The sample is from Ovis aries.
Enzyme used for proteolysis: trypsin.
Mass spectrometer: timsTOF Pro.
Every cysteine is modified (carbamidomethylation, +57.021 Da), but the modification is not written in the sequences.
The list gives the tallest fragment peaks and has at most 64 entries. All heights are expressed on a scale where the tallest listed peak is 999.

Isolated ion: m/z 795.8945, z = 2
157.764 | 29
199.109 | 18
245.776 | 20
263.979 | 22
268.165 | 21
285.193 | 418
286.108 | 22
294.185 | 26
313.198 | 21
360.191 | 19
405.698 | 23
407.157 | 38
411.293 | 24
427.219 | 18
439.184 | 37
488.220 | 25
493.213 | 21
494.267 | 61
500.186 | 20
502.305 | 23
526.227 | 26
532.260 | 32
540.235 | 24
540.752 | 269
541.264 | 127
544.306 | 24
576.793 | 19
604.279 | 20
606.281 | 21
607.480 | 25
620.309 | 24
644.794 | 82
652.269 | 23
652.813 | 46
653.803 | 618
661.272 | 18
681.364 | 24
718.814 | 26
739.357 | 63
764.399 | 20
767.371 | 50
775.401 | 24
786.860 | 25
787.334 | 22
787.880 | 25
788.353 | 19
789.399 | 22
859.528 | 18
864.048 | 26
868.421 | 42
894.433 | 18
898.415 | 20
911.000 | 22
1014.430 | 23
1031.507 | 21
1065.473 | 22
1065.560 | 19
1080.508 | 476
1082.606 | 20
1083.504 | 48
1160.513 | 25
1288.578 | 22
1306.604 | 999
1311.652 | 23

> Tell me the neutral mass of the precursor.
That works out to 1589.774 Da: (m/z − 1.00728) × 2.

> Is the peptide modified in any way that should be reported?
Yes. On the peptide: carbamylation on K2.

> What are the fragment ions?
268.17 -> b2-NH3, 285.19 -> b2, 294.19 -> y2, 427.22 -> int. PDTL, 439.18 -> int. PEPD, 494.27 -> y4, 540.24 -> int. PEPDT, 540.75 -> y9++, 644.79 -> y11-H2O++, 653.80 -> y11++, 739.36 -> y12++, 767.37 -> y6, 868.42 -> y7, 1080.51 -> y9, 1288.58 -> y11-H2O, 1306.60 -> y11

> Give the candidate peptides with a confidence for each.
LK[Carbamyl]PEPDTLCAEFK
How sure: very likely
Also possible: none in contention

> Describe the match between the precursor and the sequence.
Error in ppm: -0.9 (calculated m/z 795.8952).

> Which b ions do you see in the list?
b2.